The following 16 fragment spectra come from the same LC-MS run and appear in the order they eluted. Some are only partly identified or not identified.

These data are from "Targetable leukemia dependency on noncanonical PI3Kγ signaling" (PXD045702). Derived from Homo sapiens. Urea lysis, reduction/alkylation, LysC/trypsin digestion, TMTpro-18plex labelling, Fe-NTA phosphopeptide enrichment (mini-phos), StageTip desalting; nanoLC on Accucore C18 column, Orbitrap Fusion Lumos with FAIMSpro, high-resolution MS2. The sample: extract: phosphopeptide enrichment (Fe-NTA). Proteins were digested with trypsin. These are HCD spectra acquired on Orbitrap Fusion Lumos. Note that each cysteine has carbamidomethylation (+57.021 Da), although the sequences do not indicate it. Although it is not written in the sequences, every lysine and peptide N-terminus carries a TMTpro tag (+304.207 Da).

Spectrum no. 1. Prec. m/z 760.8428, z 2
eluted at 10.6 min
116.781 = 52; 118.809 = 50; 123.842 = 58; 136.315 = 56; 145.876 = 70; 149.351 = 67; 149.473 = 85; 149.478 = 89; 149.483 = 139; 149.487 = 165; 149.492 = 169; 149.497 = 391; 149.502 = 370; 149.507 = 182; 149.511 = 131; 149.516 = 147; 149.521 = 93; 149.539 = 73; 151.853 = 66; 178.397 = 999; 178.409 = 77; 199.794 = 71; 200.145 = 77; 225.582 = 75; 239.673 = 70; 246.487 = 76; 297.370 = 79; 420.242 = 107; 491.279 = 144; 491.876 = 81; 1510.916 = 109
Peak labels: nothing assigned
Likeliest peptide: no confident match

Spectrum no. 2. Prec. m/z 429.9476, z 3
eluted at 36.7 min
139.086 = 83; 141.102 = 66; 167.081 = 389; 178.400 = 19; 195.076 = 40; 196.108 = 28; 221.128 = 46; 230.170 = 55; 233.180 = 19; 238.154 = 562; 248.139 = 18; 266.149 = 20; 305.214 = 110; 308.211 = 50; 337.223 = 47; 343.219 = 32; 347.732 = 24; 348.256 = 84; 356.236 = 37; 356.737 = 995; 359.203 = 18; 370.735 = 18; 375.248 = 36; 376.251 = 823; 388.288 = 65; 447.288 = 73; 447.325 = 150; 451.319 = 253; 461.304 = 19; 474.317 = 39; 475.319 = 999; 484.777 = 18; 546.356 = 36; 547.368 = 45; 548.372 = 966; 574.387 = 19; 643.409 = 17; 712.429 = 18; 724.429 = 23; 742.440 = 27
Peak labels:
mz,ion
451.319,y1
548.372,y2
376.251,b1
643.409,b4
348.256,a1
266.149,int. APP
305.214,cleaved tag
Likeliest peptide: APVAPPK, probability 0.55; alternatively anything else, probability 0.45

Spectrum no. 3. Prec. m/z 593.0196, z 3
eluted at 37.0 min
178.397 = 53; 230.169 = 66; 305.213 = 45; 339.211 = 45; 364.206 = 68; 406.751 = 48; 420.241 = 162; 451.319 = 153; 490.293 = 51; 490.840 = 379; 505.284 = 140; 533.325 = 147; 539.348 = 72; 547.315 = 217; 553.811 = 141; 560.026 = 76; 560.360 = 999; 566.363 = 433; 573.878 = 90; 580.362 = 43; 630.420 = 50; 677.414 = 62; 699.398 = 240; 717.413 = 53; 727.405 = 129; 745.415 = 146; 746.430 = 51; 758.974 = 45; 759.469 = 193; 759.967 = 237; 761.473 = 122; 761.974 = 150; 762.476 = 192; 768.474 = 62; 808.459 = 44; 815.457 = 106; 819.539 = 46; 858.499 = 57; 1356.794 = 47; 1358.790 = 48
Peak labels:
mz,ion
451.319,y1
490.840,y3 2+
420.241,b1
533.325,b2
573.878,y5-H3PO4 2+
630.420,y6-H3PO4 2+
699.398,b4-H3PO4
560.360,precursor-H3PO4 3+
305.213,cleaved tag
Likeliest peptide: DLPS(+79.97)PKK, probability 0.65; alternatively anything else, probability 0.35

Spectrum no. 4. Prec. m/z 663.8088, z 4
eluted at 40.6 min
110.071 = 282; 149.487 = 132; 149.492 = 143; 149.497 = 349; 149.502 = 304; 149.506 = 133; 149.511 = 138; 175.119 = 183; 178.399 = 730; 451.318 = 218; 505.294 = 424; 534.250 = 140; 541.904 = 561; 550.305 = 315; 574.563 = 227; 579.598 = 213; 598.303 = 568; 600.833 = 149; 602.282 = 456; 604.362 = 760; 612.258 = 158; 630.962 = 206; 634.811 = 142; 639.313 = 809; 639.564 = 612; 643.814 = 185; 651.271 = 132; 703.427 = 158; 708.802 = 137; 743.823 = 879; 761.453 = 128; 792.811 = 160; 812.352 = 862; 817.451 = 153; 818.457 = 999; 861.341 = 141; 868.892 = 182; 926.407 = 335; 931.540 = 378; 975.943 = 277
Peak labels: nothing assigned
Likeliest peptide: none found

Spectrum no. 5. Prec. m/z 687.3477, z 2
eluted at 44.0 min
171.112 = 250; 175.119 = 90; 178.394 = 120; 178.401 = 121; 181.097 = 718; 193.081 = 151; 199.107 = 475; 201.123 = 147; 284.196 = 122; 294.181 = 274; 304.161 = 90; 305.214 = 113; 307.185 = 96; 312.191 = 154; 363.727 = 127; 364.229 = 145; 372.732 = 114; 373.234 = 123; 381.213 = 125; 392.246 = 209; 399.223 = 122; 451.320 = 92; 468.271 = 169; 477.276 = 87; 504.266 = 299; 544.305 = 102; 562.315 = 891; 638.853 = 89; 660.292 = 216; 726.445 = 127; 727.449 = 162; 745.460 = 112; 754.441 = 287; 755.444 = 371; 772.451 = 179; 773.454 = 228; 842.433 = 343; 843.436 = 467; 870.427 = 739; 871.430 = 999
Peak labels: nothing assigned
Likeliest peptide: no confident match

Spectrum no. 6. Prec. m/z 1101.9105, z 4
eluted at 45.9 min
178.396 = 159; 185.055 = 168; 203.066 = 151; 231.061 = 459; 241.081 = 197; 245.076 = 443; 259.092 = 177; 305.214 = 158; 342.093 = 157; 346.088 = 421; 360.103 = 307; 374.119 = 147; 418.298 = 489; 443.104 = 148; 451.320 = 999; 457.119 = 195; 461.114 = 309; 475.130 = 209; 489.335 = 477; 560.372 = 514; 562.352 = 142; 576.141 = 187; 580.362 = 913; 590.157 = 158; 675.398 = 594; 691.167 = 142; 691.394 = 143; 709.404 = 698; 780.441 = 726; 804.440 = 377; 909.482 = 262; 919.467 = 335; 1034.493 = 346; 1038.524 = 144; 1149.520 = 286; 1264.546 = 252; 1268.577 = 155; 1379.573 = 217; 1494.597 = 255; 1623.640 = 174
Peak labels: nothing assigned
Likeliest peptide: unassigned

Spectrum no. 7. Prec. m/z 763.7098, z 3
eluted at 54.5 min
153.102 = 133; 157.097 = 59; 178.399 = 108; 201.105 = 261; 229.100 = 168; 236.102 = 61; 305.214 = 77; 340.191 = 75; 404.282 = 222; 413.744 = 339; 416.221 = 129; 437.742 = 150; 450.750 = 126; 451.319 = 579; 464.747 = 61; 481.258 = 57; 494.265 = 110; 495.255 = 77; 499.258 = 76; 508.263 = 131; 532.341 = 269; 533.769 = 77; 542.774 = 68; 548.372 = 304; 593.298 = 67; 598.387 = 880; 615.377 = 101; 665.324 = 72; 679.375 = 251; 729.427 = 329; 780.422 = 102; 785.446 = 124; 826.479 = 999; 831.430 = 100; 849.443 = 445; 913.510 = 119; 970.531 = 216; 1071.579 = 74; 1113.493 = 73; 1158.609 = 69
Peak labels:
mz,ion
451.319,y1
598.387,y2
729.427,y3
826.479,y4
413.744,y4 2+
913.510,y5
970.531,y6
1071.579,y7
1158.609,y8
404.282,b1
532.341,b2
679.375,b3
780.422,b4
615.377,b3-CH4SO
849.443,b5-H3PO4
1113.493,b7-H2O
201.105,int. PM-CO
229.100,int. PM
305.214,cleaved tag
Likeliest peptide: VQM(+15.99)TS(+79.97)PSSTGSPMFK, probability 0.95
Calculated monoisotopic mass: 2288.1079 Da; Precursor error: -0.1 ppm; Share of listed intensity explained: 72%; Bonds covered: 12 of 14

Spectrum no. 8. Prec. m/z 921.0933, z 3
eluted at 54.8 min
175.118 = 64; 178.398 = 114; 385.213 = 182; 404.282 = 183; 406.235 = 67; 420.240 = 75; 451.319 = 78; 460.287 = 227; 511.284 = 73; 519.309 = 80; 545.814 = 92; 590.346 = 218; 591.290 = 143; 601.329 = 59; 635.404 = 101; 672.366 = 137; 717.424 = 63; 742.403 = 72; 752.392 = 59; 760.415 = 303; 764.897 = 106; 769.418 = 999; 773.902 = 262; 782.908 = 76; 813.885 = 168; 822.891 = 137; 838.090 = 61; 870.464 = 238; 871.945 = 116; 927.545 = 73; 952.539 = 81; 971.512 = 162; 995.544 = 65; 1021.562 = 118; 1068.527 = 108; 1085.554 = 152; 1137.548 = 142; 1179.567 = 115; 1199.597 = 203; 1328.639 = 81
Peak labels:
mz,ion
175.118,y1
460.287,y4
672.366,y6
769.418,y7
385.213,y7 2+
870.464,y8
971.512,y9
1085.554,y10
1199.597,y11
1328.639,y12
420.240,b1
519.309,b2
590.346,b3
1068.527,b7
752.392,y7-NH3
760.415,b5-H3PO4
1137.548,b8-H3PO4
Likeliest peptide: DVATS(+79.97)PIS(+79.97)PTENNTTPPDALTR, probability 0.80; alternatively DVAT(+79.97)SPIS(+79.97)PTENNTTPPDALTR, probability 0.15

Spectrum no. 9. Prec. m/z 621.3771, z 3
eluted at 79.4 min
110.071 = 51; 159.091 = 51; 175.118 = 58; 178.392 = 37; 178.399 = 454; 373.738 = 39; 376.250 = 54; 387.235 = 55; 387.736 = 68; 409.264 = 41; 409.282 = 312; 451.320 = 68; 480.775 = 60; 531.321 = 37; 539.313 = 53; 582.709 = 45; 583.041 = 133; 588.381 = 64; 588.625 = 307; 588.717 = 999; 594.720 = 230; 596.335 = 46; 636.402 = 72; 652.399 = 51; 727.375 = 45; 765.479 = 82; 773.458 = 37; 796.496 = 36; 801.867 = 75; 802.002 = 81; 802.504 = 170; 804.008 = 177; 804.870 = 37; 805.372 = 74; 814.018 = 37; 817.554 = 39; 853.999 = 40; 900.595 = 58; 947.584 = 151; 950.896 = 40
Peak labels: nothing assigned
Likeliest peptide: unidentified

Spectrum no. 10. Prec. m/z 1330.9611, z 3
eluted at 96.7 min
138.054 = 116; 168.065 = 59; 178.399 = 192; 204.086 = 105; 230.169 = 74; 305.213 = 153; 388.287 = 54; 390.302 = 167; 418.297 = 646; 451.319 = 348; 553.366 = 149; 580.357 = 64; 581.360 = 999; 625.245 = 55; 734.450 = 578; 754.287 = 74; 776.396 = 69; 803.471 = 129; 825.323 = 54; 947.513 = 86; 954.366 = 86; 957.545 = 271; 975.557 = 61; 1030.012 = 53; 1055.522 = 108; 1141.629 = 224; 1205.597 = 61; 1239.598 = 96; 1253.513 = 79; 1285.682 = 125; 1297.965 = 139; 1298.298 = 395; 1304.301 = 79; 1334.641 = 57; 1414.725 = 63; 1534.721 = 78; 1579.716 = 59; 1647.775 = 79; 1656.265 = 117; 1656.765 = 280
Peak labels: nothing assigned
Likeliest peptide: unidentified

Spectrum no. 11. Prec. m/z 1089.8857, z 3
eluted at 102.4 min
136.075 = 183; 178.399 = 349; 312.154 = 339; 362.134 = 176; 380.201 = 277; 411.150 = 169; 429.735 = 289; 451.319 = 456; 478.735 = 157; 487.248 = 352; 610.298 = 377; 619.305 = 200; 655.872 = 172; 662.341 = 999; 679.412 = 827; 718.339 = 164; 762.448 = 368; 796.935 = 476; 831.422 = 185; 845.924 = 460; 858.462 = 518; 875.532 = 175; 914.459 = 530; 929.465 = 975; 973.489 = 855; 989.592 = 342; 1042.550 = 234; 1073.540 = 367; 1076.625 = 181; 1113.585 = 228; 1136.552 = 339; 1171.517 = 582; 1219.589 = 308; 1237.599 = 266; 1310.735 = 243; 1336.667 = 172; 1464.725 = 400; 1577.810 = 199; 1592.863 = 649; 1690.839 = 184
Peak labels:
mz,ion
451.319,y1
679.412,y3
1690.839,y12
845.924,y12 2+
662.341,b3
858.462,b5
973.489,b6
1136.552,b7
1237.599,b8
1336.667,b9
1464.725,b10
1577.810,b11
762.448,y4-H3PO4
875.532,y5-H3PO4
1592.863,y12-H3PO4
796.935,y12-H3PO4 2+
1219.589,b8-H2O
312.154,int. PVD
136.075,imm(Y)
Likeliest peptide: NENPVDYTVQIPPSTTYAIT(+79.97)PMK, probability 0.99
Calculated monoisotopic mass: 3266.6431 Da; Precursor error: -2.4 ppm; Share of listed intensity explained: 56%; Bonds covered: 10 of 22

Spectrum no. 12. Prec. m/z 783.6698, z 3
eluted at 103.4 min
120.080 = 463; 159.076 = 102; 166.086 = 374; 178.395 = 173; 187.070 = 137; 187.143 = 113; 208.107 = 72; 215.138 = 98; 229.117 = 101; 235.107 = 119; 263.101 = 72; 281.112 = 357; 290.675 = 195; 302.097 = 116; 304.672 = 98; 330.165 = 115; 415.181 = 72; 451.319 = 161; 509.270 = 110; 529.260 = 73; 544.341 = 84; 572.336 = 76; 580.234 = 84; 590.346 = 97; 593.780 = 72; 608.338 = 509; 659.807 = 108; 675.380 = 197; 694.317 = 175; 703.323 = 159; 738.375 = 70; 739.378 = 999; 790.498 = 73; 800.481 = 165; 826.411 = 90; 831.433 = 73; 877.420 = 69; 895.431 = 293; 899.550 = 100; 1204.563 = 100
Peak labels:
mz,ion
166.086,y1
281.112,y2
509.270,b2
608.338,b3
739.378,b4
826.411,b5
263.101,y2-H2O
544.341,b3-CH4SO
675.380,b4-CH4SO
895.431,b6-H3PO4
159.076,int. DA-CO
187.070,int. DA
187.143,int. TL-CO
215.138,int. TL
229.117,int. LD
235.107,int. SF
302.097,int. DAD
330.165,int. TLD
415.181,int. LDAD
120.080,imm(F)
Likeliest peptide: M(+15.99)GVMSS(+79.97)PTENSFTLDADF, probability 0.80; alternatively anything else, probability 0.20

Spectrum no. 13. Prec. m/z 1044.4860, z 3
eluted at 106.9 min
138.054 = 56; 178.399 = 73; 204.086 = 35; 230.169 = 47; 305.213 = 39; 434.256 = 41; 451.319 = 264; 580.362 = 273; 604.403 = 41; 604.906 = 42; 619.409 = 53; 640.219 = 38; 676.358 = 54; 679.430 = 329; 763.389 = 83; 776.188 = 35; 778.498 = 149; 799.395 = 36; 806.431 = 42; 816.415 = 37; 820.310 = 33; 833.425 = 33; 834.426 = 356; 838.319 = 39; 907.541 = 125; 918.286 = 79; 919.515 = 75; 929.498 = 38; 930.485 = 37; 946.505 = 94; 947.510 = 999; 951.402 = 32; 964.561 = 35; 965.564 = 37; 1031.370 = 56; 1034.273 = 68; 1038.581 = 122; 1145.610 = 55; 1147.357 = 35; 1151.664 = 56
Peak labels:
mz,ion
451.319,y1
580.362,y2
679.430,y3
778.498,y4
907.541,y5
1038.581,y6
1151.664,y7
434.256,b1
676.358,b3
763.389,b4
834.426,b5
947.510,b6
1145.610,b8
816.415,b5-H2O
929.498,b6-H2O
930.485,b6-NH3
806.431,a5
919.515,a6
776.188,int. PTS(+79.97)S(+79.97)QD
305.213,cleaved tag
Likeliest peptide: EQNSALPTS(+79.97)S(+79.97)QDEELMEVVEK, probability 0.90
Calculated monoisotopic mass: 3130.4316 Da; Precursor error: +1.5 ppm; Share of listed intensity explained: 77%; Bonds covered: 13 of 20

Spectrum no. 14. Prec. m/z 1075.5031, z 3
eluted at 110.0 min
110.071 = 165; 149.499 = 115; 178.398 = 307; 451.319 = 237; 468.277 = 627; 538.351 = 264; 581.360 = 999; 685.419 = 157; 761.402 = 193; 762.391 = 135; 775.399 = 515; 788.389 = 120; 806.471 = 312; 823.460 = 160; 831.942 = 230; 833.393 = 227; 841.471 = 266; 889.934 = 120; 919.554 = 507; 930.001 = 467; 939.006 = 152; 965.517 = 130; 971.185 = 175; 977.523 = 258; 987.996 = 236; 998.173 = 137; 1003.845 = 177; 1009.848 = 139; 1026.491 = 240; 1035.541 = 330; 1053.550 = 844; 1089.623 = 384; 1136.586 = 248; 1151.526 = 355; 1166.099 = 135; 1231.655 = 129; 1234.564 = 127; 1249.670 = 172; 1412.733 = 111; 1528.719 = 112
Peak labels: nothing assigned
Likeliest peptide: unidentified

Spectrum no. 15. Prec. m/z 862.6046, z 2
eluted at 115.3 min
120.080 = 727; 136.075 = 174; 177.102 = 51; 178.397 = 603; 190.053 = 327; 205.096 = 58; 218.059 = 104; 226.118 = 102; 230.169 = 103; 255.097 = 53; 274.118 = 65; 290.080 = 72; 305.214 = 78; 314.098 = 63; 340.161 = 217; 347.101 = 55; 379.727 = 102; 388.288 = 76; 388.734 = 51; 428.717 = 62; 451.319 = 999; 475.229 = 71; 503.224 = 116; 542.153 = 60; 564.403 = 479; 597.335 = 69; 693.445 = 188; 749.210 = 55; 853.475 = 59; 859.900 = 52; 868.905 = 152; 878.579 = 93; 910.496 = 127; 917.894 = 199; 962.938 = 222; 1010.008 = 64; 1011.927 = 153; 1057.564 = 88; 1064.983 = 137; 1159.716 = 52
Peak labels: nothing assigned
Likeliest peptide: none found

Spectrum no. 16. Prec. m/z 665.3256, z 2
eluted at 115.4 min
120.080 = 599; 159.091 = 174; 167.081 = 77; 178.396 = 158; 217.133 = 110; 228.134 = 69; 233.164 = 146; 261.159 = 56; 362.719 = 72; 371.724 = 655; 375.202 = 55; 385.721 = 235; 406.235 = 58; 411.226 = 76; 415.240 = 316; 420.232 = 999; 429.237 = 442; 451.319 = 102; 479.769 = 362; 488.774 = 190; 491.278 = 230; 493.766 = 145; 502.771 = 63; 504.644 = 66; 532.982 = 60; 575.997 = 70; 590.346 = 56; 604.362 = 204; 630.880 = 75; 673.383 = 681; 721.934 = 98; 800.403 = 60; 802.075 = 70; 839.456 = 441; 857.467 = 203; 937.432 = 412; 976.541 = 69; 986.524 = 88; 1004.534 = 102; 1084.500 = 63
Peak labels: nothing assigned
Likeliest peptide: not identified